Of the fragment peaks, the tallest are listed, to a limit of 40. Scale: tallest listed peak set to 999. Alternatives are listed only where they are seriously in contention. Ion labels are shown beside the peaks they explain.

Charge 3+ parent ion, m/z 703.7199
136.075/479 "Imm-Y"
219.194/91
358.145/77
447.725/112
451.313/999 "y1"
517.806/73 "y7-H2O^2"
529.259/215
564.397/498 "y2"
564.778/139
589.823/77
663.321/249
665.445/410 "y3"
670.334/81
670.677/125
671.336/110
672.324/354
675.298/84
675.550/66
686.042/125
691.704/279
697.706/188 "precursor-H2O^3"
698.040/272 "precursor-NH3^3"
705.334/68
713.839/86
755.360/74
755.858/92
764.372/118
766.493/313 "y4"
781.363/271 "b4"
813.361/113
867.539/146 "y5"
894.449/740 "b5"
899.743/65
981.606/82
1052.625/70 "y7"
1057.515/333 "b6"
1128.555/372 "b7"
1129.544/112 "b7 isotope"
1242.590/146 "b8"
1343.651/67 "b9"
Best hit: [iTRAQ8plex]-MTDEIYANTTTIK[iTRAQ8plex]
Conf.: secure, 99%
Elemental formula: C78[13C]14H153N21[15N]2O30S
Theoretical neutral mass: 2108.1285 Da
Error: +4.4 ppm
Precursor neutral mass: 2108.138 Da
Residues the ladder does not order: M1-E4

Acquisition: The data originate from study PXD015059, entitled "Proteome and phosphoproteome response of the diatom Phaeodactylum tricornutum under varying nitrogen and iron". Sample: Phaeodactylum tricornutum. Experimental condition: material: cells; fraction: fraction 4. For these measurements the instrument was LTQ Orbitrap Velos.